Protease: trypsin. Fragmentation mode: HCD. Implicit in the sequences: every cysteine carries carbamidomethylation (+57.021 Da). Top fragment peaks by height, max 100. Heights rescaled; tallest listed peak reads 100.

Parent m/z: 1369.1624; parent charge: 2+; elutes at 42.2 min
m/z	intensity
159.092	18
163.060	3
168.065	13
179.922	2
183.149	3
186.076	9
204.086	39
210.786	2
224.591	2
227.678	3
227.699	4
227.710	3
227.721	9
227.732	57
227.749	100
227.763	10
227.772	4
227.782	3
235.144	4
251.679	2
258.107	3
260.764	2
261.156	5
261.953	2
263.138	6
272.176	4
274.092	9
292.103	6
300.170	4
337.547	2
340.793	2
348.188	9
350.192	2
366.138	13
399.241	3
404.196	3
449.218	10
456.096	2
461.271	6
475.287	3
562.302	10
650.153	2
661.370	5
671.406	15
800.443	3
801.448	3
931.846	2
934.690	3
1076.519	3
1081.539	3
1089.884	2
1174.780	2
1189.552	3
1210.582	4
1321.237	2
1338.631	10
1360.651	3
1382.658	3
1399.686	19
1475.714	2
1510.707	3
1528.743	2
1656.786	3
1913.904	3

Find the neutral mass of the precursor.
A neutral mass of 2736.310 Da follows from (m/z − 1.00728) × 2.

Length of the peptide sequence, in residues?
22 amino acid residues.

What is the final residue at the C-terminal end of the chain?
Lysine, written K.

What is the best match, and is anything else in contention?
YVWLVYEQEQPLNCDEPILSNK, almost certain, 99%

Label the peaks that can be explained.
261.156 → y2
348.188 → y3
461.271 → y4
671.406 → y6
800.443 → y7
1189.552 → y10
1399.686 → y12
1656.786 → y14
1913.904 → y16
263.138 → b2
449.218 → b3
562.302 → b4
661.370 → b5
1081.539 → b8
1210.582 → b9
1338.631 → b10
1382.658 → y12-NH3
1510.707 → y13-NH3
235.144 → a2
1360.651 → prec-NH3^2
399.241 → int. VWL
159.092 → imm. W
801.448 → y7 isotope

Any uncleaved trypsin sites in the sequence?
None were missed.

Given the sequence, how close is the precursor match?
The calculated m/z equals 1369.1625; accordingly, the error equals -0.1 ppm.